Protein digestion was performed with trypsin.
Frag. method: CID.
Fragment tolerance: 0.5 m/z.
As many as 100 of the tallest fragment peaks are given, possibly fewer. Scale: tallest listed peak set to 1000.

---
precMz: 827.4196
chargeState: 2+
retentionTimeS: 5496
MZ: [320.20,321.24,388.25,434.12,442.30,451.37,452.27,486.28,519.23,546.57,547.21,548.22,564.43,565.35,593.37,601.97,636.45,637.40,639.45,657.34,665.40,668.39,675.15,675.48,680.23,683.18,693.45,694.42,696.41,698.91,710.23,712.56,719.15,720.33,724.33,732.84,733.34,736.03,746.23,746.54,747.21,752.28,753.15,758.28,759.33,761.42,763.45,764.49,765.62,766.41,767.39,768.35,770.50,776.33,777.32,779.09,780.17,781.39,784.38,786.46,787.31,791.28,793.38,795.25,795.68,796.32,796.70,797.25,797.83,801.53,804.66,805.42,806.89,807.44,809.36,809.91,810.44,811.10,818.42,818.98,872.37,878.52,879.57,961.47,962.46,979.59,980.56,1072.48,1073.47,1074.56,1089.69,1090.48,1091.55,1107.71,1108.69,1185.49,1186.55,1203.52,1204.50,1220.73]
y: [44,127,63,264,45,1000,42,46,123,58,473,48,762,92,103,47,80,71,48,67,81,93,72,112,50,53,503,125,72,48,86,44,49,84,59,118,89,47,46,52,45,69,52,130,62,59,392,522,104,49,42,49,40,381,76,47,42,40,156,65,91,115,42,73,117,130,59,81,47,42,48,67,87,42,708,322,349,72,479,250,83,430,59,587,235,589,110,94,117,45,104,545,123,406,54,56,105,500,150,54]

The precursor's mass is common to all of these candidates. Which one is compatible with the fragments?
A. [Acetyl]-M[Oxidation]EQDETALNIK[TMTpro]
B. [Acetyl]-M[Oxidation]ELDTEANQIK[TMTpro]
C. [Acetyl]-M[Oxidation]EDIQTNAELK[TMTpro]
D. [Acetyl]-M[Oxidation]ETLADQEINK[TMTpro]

C, sequence [Acetyl]-M[Oxidation]EDIQTNAELK[TMTpro]. Matches among the b and y ions: 8 for A, 11 for B, 17 for C and 8 for D.

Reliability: firm
Ion assignments:
451.37 → y1+
564.43 → y2+
979.59 → y6+
961.47 → b8+
1090.48 → b9+
764.49 → y4+
693.45 → y3+
1203.52 → b10+
818.42 → precursor-H2O++
547.21 → b4+
878.52 → y5+
1107.71 → y7+
776.33 → b6+
434.12 → b3+
962.46 → b8+ isotope
1204.50 → b10+ isotope
758.28 → b6-H2O+
694.42 → y3+ isotope
519.23 → a4+
1091.55 → b9+ isotope
732.84 → y10++
1073.47 → b9-NH3+
675.48 → y3-H2O+
980.56 → y6+ isotope
1186.55 → b10-NH3+
765.62 → y4+ isotope
1072.48 → b9-H2O+
668.39 → y9++
565.35 → y2+ isotope
872.37 → b7-H2O+
777.32 → b6+ isotope
657.34 → b5-H2O+
879.57 → y5+ isotope
1185.49 → b10-H2O+
1220.73 → y8+
1108.69 → y7+ isotope
746.54 → y4-H2O+
548.22 → b4+ isotope
1074.56 → b9-NH3+ isotope
452.27 → y1+ isotope